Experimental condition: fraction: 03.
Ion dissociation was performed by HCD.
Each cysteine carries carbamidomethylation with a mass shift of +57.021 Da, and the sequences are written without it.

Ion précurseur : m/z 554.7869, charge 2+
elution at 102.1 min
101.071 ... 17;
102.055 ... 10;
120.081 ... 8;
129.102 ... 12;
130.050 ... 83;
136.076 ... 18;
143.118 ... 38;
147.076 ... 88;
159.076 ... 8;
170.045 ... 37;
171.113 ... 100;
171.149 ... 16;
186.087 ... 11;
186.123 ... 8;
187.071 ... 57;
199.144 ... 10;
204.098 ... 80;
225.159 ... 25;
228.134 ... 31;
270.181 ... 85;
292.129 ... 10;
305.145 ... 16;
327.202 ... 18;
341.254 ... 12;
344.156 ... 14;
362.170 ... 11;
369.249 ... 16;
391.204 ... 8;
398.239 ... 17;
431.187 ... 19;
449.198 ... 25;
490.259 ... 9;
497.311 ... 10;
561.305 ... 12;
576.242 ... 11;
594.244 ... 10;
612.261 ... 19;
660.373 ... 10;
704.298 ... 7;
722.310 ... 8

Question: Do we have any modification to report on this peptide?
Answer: No modification to report.

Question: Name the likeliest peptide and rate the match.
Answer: VAVVQYSGTGQ
Confidence: 99%

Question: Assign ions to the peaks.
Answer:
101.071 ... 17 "immonium Q";
102.055 ... 10 "n/a";
120.081 ... 8 "n/a";
129.102 ... 12 "n/a";
130.050 ... 83 "y1-NH3";
136.076 ... 18 "immonium Y";
143.118 ... 38 "a2";
147.076 ... 88 "y1";
159.076 ... 8 "int(GT)";
170.045 ... 37 "n/a";
171.113 ... 100 "b2";
171.149 ... 16 "int(VV-CO)";
186.087 ... 11 "y2-H2O";
186.123 ... 8 "n/a";
187.071 ... 57 "y2-NH3";
199.144 ... 10 "int(VV)";
204.098 ... 80 "y2";
225.159 ... 25 "n/a";
228.134 ... 31 "int(VQ)";
270.181 ... 85 "b3";
292.129 ... 10 "int(QY)";
305.145 ... 16 "y3";
327.202 ... 18 "int(VVQ)";
341.254 ... 12 "a4";
344.156 ... 14 "y4-H2O";
362.170 ... 11 "y4";
369.249 ... 16 "b4";
391.204 ... 8 "n/a";
398.239 ... 17 "int(AVVQ)";
431.187 ... 19 "y5-H2O";
449.198 ... 25 "y5";
490.259 ... 9 "n/a";
497.311 ... 10 "b5";
561.305 ... 12 "n/a";
576.242 ... 11 "n/a";
594.244 ... 10 "n/a";
612.261 ... 19 "y6";
660.373 ... 10 "b6";
704.298 ... 7 "n/a";
722.310 ... 8 "y7-H2O"

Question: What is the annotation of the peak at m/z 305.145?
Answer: Peak m/z 305.145 -> y3: the last 3 residues (TGQ), charge 1+.

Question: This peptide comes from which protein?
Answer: Collagen alpha-1(VI) chain (COL6A1, P12109), residues 873 to 883.